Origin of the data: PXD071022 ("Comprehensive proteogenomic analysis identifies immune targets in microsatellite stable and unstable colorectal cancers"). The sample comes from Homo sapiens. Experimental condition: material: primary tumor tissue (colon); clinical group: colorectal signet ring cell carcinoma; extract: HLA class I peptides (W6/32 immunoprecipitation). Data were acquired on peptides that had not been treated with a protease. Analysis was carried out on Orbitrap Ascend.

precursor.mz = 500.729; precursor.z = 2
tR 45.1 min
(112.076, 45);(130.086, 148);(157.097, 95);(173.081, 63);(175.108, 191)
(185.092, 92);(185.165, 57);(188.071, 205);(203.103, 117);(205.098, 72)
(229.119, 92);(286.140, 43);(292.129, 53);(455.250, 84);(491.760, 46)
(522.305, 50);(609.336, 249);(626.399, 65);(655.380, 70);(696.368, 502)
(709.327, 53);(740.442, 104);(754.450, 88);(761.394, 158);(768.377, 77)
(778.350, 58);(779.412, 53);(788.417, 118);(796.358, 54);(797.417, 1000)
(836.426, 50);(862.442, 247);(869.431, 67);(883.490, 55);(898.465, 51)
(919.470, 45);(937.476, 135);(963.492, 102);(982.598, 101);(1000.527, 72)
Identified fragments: y1 = 205.098, y2 = 292.129, b7 = 709.327, b8-H2O = 778.350, b8 = 796.358
Call: GEHTVNASW
How sure: 0.90
Modifications: none; Calculated mass: 999.4410 Da; Bonds covered: 2 of 8; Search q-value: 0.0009; Species: Homo sapiens; Measured neutral mass: 999.443 Da; Stretches of unproven order: G1-A7
Likely co-fragmented peptide: TTTSSSRIF, 2+, precursor 500.26. Ions: b2 = 203.103, y4 = 522.305, y5 = 609.336, y6 = 696.368, y7 = 797.417, y8 = 898.465